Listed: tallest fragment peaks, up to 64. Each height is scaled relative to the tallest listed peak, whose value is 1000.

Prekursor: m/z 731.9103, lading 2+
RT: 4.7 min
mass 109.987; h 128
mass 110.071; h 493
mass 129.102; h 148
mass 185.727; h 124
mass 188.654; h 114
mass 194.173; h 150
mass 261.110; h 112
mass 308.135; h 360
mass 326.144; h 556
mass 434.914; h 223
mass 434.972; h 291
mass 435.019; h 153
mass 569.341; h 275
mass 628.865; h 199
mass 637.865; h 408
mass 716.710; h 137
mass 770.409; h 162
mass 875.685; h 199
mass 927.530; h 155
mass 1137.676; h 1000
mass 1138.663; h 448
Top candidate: TSHPIEK(gg)RPGVK
Confidence: 90%
Molecular formula: C63H107N21O19; Calculated monoisotopic mass: 1461.8052 Da; Precursor error: +0.6 ppm; Bonds covered: 3 of 11; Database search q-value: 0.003; Observed mass: 1461.806 Da
Fragment annotation: 110.071 -> imm. H, 129.102 -> y1-H2O, 308.135 -> b3-H2O, 326.144 -> b3, 569.341 -> y9 2+, 628.865 -> y10-H2O 2+, 637.865 -> y10 2+, 927.530 -> y7, 1137.676 -> y9

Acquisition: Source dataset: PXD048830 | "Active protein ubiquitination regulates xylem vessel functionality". Sample species: Arabidopsis thaliana. The sample: material: seedling; treatment: dexamethasone (DEX); dose: 10 uM; time: 6 h; medium: Murashige and Skoog medium; extract: ubiquitin remnant (K-ε-GG) peptide immunoprecipitation. Digested with trypsin. The fragmentation method was HCD, and the measurements were made on Q Exactive Plus.